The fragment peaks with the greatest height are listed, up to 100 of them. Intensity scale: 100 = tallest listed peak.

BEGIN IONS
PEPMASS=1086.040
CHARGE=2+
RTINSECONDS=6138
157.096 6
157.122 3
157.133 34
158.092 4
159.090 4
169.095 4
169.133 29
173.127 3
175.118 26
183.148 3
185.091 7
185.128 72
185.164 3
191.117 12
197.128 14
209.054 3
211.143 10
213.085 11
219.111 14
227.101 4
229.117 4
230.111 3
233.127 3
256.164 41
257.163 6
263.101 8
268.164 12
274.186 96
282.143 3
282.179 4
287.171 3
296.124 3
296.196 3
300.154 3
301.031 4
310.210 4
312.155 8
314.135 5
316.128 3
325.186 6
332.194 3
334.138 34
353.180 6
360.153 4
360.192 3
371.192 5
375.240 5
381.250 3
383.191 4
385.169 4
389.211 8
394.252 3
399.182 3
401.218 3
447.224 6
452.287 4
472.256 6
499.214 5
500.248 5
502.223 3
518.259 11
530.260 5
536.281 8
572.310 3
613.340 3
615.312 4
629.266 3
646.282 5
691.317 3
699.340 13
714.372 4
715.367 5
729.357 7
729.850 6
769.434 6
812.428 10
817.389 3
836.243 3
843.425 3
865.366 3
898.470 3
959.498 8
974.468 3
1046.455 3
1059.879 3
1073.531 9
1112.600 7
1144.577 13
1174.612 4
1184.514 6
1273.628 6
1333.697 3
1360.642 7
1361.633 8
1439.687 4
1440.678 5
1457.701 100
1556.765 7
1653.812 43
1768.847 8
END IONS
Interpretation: ALAFDPVPSEANFLYFDVR (confident, 99%)
Mods: none
Formula: C103H147N23O29
Calculated monoisotopic mass: 2170.0735 Da
Bond coverage: 17 of 18
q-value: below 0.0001
Source protein: Histidinol-phosphate aminotransferase (hisC, A0A0K2G736)
Neutral mass: 2170.065 Da
Residues whose order the peaks leave open: A1-L2
Fragment assignments: 175.118 y1, 274.186 y2, 389.211 y3, 536.281 y4, 699.340 y5, 812.428 y6, 959.498 y7, 1073.531 y8, 1144.577 y9, 1273.628 y10, 1360.642 y11, 1457.701 y12, 729.357 y12++, 1556.765 y13, 1653.812 y14, 1768.847 y15, 185.128 b2, 256.164 b3, 518.259 b5, 615.312 b6, 714.372 b7, 898.470 b9, 158.092 y1-NH3, 257.163 y2-NH3, 1439.687 y12-H2O, 1440.678 y12-NH3, 500.248 b5-H2O, 157.133 a2, 157.096 internal PS-CO, 169.133 internal PV-CO, 185.091 internal PS, 191.117 internal AF-CO, 197.128 internal PV, 213.085 internal DP, 219.111 internal AF, 263.101 internal FD, 296.124 internal PSE-H2O, 312.155 internal DPV, 314.135 internal PSE, 332.194 internal LAF, 334.138 internal AFD, 360.153 internal FDP, 385.169 internal PSEA, 447.224 internal LAFD, 499.214 internal PSEAN, 646.282 internal PSEANF

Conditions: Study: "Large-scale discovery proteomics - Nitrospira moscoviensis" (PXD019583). Sample species: Nitrospira moscoviensis. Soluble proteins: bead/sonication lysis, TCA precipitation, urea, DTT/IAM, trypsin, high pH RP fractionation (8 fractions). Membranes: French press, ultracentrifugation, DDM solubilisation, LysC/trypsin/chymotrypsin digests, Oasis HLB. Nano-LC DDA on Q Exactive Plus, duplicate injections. Recorded for this sample: run type: fraction series; strain: M-1; genome: NZ_CP011801.1; material: cells; medium: NOB mineral salts medium with nitrite; setting: membrane bioreactor, steady state; extract: soluble protein fraction, high pH reversed-phase fractionated; fraction: high pH fraction 6. Proteins were proteolysed with trypsin.